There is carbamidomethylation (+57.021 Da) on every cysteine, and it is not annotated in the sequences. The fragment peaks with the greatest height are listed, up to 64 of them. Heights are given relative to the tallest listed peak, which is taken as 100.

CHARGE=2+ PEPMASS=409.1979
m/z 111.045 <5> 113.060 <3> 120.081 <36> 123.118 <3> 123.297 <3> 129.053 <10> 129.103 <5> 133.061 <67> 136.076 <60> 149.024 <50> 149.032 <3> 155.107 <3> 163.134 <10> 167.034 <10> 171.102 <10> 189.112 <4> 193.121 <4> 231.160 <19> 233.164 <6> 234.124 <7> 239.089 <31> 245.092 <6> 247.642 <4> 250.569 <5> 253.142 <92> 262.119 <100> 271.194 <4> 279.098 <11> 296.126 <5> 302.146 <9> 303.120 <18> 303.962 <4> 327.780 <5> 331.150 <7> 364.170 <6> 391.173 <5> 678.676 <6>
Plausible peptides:
  FNFIYN - 0.80
Precursor neutral mass: 816.381 Da
What each peak is: 262.12 -> b2; 133.06 -> y1; 136.08 -> Y immonium; 120.08 -> F immonium; 279.10 -> y2-NH3; 234.12 -> a2; 245.09 -> b2-NH3; 296.13 -> y2; 391.17 -> b3-H2O

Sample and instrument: The origin of the sample is Homo sapiens. MS/MS fragmentation: HCD.